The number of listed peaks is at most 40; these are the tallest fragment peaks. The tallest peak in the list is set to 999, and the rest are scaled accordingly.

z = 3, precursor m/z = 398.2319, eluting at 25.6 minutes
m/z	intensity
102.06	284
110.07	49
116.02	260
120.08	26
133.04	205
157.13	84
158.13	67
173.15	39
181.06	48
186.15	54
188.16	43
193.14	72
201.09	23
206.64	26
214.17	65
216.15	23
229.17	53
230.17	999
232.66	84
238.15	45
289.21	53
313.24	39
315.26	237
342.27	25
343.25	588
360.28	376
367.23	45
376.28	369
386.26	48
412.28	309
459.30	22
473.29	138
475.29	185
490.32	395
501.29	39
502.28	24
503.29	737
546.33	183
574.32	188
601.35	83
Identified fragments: 376.28 is y1 +K[TMT6plex] | 490.32 is y3 +GG | 503.29 is b2 +[TMT6plex]-C[Carbamidomethyl]L | 574.32 is b3 +A | 473.29 is y3-NH3 | 601.35 is y4-H2O | 475.29 is a2 | 546.33 is a3 | 102.06 is imm(E) | 133.04 is imm(C(cam)) | 230.17 is tag ion
Peptide candidates:
1. [TMT6plex]-C[Carbamidomethyl]LAEGGK[TMT6plex]	0.80
Observed mass: 1191.674 Da

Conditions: Organism: Mus musculus. The sample: material: skeletal muscle. Proteins were cut into peptides with trypsin. Spectrometer: Q Exactive HF.